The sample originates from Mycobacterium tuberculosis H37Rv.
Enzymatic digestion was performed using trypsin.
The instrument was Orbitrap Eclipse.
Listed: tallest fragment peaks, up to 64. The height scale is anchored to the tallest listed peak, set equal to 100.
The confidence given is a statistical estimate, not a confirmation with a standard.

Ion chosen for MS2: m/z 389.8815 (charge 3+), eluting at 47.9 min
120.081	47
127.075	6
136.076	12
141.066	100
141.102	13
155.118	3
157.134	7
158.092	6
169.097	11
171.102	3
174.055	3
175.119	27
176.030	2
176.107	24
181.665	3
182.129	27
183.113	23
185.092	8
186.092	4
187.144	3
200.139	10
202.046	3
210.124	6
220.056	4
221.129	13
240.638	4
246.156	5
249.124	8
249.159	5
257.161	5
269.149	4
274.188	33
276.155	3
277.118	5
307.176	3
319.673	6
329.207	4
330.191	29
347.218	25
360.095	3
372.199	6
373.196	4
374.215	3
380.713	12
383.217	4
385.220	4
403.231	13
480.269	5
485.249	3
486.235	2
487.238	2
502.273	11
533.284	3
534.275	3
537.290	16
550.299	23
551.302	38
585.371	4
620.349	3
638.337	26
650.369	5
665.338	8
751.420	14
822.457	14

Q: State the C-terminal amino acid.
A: Arginine, symbol R.

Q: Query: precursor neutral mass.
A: 1166.623 Da, calculated as (m/z − 1.00728) × 3.

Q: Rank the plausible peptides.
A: FTPALTGPHAR
Posterior probability: 0.99

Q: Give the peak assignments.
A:
175.119 y1
246.156 y2
383.217 y3
480.269 y4
240.638 y4^2
537.290 y5
269.149 y5^2
638.337 y6
319.673 y6^2
751.420 y7
822.457 y8
307.176 y9^3
249.124 b2
158.092 y1-NH3
502.273 y10-NH3^2
221.129 a2
120.081 imm(F)